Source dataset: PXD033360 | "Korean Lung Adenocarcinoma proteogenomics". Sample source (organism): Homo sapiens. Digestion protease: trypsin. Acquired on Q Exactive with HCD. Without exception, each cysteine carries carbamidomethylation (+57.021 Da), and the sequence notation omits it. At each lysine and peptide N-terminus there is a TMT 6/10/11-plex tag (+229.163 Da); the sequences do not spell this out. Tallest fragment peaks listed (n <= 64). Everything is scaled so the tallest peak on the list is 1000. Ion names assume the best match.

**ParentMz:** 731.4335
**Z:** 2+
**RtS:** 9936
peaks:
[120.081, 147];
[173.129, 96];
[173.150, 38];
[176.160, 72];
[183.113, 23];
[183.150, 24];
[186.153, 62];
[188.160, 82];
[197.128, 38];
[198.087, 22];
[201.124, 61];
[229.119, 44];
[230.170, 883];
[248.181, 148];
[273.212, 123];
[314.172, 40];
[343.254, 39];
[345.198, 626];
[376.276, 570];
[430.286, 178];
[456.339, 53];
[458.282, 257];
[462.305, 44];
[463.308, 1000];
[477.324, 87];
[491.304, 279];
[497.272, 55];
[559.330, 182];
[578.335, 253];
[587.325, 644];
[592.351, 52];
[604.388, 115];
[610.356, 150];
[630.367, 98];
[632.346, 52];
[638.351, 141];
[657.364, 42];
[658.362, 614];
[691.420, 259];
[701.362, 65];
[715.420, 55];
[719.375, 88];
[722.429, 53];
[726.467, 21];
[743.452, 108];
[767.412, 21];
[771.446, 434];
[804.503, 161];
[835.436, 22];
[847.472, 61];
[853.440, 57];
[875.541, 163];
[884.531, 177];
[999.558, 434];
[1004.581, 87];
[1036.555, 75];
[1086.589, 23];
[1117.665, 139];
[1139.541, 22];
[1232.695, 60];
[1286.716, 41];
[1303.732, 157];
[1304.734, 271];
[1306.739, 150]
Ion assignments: int VT-CO = 173.13 | int VT-H2O = 183.11 | int VT = 201.12 | tag ion = 230.17 | int LEA = 314.17 | b_1 = 345.20 | y_1 = 376.28 | a_2 = 430.29 | b_2 = 458.28 | y_2 = 491.30 | b_3 = 587.33 | y_3 = 592.35 | a_4 = 630.37 | b_4 = 658.36 | y_4 = 691.42 | precursor-H2O 2+ = 722.43 | a_5 = 743.45 | b_5 = 771.45 | y_5 = 804.50 | y_6 = 875.54 | y_7 = 1004.58 | b_8 = 1086.59 | y_8 = 1117.67
Sequence: DLEALVTDK [99%]
Error: +2.2 ppm
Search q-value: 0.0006
Protein match: Phosphoglucomutase-like protein 5 (PGM5, Q15124)